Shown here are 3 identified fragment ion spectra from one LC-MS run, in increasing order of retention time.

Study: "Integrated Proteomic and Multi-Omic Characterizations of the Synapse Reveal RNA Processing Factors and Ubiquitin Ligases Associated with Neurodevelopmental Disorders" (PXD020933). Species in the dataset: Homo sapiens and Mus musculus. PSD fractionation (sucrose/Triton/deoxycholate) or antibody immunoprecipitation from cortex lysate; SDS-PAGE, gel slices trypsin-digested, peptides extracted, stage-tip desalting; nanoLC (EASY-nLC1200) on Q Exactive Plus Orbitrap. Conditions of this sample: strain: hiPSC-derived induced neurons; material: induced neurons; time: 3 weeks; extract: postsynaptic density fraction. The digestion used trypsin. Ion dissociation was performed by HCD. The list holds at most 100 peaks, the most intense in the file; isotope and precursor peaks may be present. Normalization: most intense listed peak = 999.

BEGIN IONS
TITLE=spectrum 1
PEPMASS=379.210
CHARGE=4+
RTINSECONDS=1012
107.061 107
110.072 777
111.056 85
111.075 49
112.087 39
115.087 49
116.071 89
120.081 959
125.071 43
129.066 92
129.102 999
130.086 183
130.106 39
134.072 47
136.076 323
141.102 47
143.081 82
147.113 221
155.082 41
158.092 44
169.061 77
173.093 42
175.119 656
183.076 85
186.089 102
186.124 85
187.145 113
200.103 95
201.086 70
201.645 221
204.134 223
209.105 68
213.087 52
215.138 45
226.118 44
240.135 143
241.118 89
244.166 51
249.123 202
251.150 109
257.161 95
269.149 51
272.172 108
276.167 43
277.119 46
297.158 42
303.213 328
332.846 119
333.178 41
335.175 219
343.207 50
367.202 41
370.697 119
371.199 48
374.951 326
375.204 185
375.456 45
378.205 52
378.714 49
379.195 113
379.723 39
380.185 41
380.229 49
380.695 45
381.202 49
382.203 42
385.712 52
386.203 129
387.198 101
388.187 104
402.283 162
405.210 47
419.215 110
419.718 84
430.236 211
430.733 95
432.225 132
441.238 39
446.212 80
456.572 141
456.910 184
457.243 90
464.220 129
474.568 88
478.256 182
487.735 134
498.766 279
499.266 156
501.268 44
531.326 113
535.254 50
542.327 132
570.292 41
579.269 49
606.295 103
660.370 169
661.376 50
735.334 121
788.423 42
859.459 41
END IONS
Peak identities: 120.081 imm. F; 110.072 imm. H; 175.119 y(1); 303.213 y(2); 374.951 prec-NH3^4; 498.766 y(8)^2; 201.645 y(3)^2; 430.236 y(7)^2; 249.123 EF-CO internal; 375.204 prec-NH3^4 iso1; 660.370 y(5); 402.283 y(3); 499.266 y(8)^2 iso1; 240.135 b(2)-H2O; 386.203 y(6)-NH3^2; 332.846 y(8)^3; 531.326 y(4); 419.215 b(7)-NH3^2; 251.150 LH internal; 388.187 b(3)-NH3; 387.198 b(3)-H2O; 200.103 AQ internal; 257.161 y(4)-H2O^2; 241.118 b(2)-NH3; 419.718 b(7)-NH3^2 iso1; 209.105 HA internal; 385.712 y(6)-H2O^2; 661.376 y(5) iso1; 111.075 imm. H iso1; 405.210 b(3); 277.119 EF internal; 375.456 prec-NH3^4 iso2; 501.268 b(4)-NH3; 158.092 y(1)-NH3; 788.423 y(6); 333.178 y(8)^3 iso1; 859.459 y(7); 112.087 imm. R-NH3
Candidate: KEFLHAQEEVKR [confident, 99%]
Elemental formula: C67H108N20O20
Monoisotopic mass: 1512.8049 Da
Residues the ladder does not order: K1-F3

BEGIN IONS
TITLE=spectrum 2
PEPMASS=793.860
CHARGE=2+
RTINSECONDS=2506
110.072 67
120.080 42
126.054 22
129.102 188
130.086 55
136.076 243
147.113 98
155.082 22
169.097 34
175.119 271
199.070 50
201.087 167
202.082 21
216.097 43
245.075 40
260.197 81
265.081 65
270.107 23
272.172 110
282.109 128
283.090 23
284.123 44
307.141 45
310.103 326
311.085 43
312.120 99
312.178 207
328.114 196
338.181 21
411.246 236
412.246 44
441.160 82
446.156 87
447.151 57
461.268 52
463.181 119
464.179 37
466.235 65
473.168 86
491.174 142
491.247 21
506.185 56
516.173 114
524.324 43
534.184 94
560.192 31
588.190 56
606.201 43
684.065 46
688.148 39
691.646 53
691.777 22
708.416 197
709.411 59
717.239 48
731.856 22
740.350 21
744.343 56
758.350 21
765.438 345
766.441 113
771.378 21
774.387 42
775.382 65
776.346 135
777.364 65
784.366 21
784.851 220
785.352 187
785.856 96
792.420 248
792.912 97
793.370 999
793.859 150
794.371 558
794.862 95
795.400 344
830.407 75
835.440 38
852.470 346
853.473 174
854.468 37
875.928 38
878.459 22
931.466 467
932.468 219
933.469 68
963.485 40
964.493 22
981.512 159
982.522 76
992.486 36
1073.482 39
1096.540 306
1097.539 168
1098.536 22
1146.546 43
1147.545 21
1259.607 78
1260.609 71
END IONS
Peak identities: 931.466 y(8); 175.119 y(1); 784.851 prec-H2O^2; 932.468 y(8) iso1; 785.352 prec-H2O^2 iso1; 793.859 prec^2; 272.172 y(2); 312.120 b(3); 785.856 prec-H2O^2 iso2; 441.160 b(4); 933.469 y(8) iso2; 466.235 y(8)^2; 284.123 a(3); 1146.546 y(10); 1147.545 y(10) iso1
Candidate: (-17.03)-QEAESQPC(+57.02)TSTLPR [confident, 99%]
Elemental formula: C64H103N19O26S
Monoisotopic mass: 1585.7042 Da
Residues the ladder does not order: Q1-A3, S5-Q6, P7-L12

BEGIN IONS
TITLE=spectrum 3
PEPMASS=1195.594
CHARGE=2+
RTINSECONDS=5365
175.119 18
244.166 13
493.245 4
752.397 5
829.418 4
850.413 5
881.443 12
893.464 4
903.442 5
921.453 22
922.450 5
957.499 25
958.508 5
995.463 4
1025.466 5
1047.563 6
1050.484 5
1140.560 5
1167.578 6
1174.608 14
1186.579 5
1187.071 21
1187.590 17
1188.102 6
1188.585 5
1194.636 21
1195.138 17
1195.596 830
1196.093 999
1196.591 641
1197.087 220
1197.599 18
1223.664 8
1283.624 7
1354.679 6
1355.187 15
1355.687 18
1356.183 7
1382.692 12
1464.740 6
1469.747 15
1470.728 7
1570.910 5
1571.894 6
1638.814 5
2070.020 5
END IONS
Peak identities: 1196.093 prec^2 iso1; 1195.596 prec^2; 1196.591 prec^2 iso2; 1197.087 prec^2 iso3; 921.453 y(10); 1187.071 prec-NH3^2; 175.119 y(1); 1469.747 b(12); 881.443 b(7); 1050.484 y(11); 922.450 y(10) iso1; 1638.814 y(16); 1186.579 prec-H2O^2; 850.413 y(9); 752.397 b(6); 493.245 b(4)-NH3
Candidate: (-17.03)-QLRELEEQFALEAGGYQAGAAR [fairly confident, 90%]
Elemental formula: C104H160N30O35
Monoisotopic mass: 2389.1662 Da
Residues the ladder does not order: Q1-E6, Q8-L11, G14-A21